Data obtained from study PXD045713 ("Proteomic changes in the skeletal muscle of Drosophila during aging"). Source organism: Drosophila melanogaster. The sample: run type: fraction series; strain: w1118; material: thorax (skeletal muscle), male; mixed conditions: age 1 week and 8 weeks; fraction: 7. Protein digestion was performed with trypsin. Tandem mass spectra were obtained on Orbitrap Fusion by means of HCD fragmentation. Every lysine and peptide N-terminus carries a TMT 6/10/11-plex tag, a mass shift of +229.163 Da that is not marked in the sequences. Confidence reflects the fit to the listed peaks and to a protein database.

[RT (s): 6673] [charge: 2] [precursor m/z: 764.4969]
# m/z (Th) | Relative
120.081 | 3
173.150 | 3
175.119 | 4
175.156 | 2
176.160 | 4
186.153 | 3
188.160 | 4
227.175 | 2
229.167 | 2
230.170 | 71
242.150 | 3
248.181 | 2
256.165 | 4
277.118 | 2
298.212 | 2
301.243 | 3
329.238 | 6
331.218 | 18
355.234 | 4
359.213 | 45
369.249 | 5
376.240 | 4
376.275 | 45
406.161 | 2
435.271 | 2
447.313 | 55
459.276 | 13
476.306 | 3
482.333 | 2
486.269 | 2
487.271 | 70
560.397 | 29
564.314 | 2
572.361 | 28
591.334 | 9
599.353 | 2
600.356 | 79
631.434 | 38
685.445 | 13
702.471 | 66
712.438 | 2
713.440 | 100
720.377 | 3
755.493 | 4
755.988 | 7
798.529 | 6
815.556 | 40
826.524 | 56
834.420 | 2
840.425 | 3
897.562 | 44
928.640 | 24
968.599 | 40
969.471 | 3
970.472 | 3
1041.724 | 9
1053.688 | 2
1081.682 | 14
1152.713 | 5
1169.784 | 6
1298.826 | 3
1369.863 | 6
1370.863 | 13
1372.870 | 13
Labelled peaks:
376.275 → y1 +K
447.313 → y2 +A
560.397 → y3 +I
631.434 → y4 +A
702.471 → y5 +A
815.556 → y6 +I
928.640 → y7 +L
1041.724 → y8 +L
1169.784 → y9 +Q
359.213 → b1 +E
487.271 → b2 +Q
600.356 → b3 +L
713.440 → b4 +L
826.524 → b5 +I
897.562 → b6 +A
968.599 → b7 +A
1081.682 → b8 +I
1152.713 → b9 +A
685.445 → y5-NH3
798.529 → y6-NH3
331.218 → a1
459.276 → a2
572.361 → a3
1053.688 → a8
755.493 → precursor-H2O^2
755.988 → precursor-NH3^2
227.175 → int LL
242.150 → int QL
256.165 → int IAA
298.212 → int LIA
355.234 → int QLL
369.249 → int LIAA
230.170 → cleaved tag
Candidates:
1) EQLLIAAIAK (prob. 99%)
Matched intensity: 89%
Bonds covered: 9 of 9
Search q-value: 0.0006
Protein: T-complex protein 1 subunit eta (CCT7, Q9VHL2)
Protein positions: 430-439
Taxon: Drosophila melanogaster
Stretches of unproven order: none